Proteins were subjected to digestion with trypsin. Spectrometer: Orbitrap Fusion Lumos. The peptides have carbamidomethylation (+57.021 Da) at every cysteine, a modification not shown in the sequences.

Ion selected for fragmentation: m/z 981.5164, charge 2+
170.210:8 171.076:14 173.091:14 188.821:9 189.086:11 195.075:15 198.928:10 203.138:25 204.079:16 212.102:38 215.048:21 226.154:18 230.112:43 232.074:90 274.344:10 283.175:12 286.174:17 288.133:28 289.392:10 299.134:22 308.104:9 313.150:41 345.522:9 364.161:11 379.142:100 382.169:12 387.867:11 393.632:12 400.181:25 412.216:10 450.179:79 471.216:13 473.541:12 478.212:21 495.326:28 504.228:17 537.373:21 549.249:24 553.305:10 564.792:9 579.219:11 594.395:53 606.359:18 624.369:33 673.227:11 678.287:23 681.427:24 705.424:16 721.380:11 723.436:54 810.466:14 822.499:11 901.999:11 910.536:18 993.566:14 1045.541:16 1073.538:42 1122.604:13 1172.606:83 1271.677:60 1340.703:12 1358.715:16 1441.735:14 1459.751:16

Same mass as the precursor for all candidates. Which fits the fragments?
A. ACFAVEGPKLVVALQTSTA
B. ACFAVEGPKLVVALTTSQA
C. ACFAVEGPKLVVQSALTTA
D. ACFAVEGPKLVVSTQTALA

Choice D (ACFAVEGPKLVVSTQTALA). b and y ions matched in the spectrum: 8 for A, 8 for B, 8 for C and 11 for D.

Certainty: 99%
Identified fragments:
- 379.142: b3
- 232.074: b2
- 1172.606: b11
- 450.179: b4
- 1271.677: b12
- 230.112: internal TQ
- 1073.538: b10
- 212.102: internal TQ-H2O
- 203.138: y2
- 549.249: b5
- 678.287: b6
- 478.212: internal CFAV
- 537.373: internal PKLVV
- 226.154: internal PK
- 286.174: internal VVS
- 1459.751: b14
- 1045.541: a10
- 1358.715: b13
- 204.079: a2
- 1441.735: b14-H2O
- 173.091: internal TA
- 171.076: internal ST-H2O
- 1340.703: b13-H2O
- 283.175: internal GPK
- 721.380: b14-H2O 2+
- 189.086: internal ST
- 412.216: internal EGPK
- 308.104: internal CF